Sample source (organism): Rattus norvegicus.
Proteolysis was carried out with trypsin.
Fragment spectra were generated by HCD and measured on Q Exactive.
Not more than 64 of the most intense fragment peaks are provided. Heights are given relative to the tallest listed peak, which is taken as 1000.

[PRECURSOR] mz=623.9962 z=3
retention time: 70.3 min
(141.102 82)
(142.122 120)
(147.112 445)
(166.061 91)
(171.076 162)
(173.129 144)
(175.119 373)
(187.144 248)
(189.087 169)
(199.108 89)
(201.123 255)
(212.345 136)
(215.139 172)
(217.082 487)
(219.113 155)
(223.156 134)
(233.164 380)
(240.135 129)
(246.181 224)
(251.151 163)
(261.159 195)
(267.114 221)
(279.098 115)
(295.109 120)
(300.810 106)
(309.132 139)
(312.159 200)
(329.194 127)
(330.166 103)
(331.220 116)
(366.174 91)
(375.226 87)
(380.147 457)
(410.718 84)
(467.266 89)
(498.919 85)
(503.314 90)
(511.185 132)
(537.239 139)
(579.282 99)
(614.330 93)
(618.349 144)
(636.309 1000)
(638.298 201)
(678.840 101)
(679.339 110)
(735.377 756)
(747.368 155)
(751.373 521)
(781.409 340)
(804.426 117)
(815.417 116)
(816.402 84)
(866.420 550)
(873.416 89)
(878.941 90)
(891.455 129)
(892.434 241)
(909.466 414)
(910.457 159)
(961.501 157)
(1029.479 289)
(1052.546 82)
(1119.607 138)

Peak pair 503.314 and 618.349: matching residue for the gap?
The gap equals 115.035 and corresponds to aspartate (D), which has a residue mass of 115.027.

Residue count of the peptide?
Length: 16 residues.

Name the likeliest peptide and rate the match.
{"LTDIHGNPLQYDKEVK": "confident"}

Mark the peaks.
y1 at 147.112, y2 at 246.181, y3 at 375.226, y4 at 503.314, y5 at 618.349, y6 at 781.409, y7 at 909.466, y9 at 1119.607, y15²⁺ at 878.941, b2 at 215.139, b3 at 330.166, b7 at 751.373, b9 at 961.501, y7-H2O at 891.455, y7-NH3 at 892.434, b3-H2O at 312.159, a2 at 187.144, internal-HGN at 309.132, internal-DIH at 366.174
Probable second peptide in the scan: TDYMVGSYGPR, 2+, precursor 623.28. Ions: y1 at 175.119, b2 at 217.082, y3 at 329.194, b3 at 380.147, b4 at 511.185, y6 at 636.309, y7 at 735.377, y8 at 866.420, y9 at 1029.479